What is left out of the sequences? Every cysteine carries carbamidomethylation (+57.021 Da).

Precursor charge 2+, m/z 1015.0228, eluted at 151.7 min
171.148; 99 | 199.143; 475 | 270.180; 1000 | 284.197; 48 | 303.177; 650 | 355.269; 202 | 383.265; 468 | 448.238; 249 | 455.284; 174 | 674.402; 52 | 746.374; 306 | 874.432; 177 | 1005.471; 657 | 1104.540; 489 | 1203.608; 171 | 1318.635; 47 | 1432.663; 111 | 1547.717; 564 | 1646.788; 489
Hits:
  VVAIVDNDVVMQSQLDQR (0.99)
Intensity explained: 85%
Bond coverage: 12 of 17
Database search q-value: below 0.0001
From protein: Chaperone SurA (surA, Q88QT4)
Position in protein: 21-38
Organism: Pseudomonas putida
Ions assigned:
- b(3), 270.180
- y(8), 1005.471
- y(2), 303.177
- y(13), 1547.717
- y(9), 1104.540
- b(2), 199.143
- b(4), 383.265
- y(6), 746.374
- a(4), 355.269
- y(7), 874.432
- y(10), 1203.608
- y(12), 1432.663
- a(2), 171.148
- int VAI, 284.197
- y(11), 1318.635

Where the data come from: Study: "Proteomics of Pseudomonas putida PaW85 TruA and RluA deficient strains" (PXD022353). Sampled organism(s): Pseudomonas putida KT2440. Recorded for this sample: strain: PaW85 (KT2440 isogenic); material: whole cells; genotype: rluA deletion; medium: M9 glucose + casamino acids; time: mid-log phase. Digested with trypsin. These spectra were measured on LTQ Orbitrap XL.